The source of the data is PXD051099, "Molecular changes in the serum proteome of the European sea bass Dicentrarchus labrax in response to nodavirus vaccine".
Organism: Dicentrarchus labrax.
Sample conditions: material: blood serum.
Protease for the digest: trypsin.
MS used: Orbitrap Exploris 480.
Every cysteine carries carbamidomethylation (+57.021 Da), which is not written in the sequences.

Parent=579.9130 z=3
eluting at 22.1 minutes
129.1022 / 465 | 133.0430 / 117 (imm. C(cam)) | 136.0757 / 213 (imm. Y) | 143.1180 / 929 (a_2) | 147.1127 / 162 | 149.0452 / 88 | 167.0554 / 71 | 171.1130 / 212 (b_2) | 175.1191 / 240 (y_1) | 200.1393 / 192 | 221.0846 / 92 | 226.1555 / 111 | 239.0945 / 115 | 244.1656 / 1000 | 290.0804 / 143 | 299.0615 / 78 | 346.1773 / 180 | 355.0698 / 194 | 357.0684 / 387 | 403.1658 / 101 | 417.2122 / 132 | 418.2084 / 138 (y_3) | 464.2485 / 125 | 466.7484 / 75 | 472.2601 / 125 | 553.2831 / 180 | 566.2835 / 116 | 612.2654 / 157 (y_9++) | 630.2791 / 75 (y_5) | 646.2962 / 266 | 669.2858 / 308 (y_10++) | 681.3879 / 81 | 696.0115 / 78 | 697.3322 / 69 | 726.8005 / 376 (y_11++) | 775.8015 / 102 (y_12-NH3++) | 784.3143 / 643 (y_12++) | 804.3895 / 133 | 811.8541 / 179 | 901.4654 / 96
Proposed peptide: GLDN(+0.98)NYCRNPDNER
Estimated confidence: high
Modifications: deamidation on N4 | Monoisotopic mass: 1736.7173 Da | Bonds covered: 7 of 13